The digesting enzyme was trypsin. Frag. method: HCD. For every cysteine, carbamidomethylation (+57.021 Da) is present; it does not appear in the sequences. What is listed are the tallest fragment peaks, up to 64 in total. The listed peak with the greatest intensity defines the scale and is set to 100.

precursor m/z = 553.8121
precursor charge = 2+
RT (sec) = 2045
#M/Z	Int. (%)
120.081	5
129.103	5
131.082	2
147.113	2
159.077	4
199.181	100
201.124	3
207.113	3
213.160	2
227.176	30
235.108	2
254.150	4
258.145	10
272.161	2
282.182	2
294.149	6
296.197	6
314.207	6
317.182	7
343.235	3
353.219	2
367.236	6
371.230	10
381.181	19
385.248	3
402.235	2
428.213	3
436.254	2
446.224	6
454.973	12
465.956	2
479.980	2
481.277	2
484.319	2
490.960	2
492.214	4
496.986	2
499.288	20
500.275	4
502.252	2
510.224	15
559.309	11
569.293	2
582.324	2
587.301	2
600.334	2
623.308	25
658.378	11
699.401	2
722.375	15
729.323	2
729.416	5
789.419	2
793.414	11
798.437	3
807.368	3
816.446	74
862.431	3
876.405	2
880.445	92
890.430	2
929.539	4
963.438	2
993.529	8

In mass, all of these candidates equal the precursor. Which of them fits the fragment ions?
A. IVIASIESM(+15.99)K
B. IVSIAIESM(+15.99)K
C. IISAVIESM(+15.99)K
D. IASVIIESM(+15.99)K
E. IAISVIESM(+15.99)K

C = IISAVIESM(+15.99)K. b and y ion matches: 8 for A, 8 for B, 13 for C, 9 for D and 9 for E.

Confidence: secure
Ion assignments:
  199.181 a2
  880.445 y8
  816.446 y8-CH4SO
  227.176 b2
  623.308 y5
  381.181 y3
  722.375 y6
  510.224 y4
  559.309 y5-CH4SO
  793.414 y7
  658.378 y6-CH4SO
  258.145 SAV internal
  371.230 ISAV internal
  993.529 y9
  317.182 y3-CH4SO
  294.149 y2
  446.224 y4-CH4SO
  314.207 b3
  367.236 b4-H2O
  296.197 b3-H2O
  729.416 y7-CH4SO
  129.103 y1-H2O
  492.214 y4-H2O
  159.077 SA internal
  254.150 ISA-H2O internal
  201.124 IS internal
  862.431 y8-H2O
  385.248 b4
  147.113 y1
  484.319 b5
  213.160 VI internal
  272.161 ISA internal
  131.082 SA-CO internal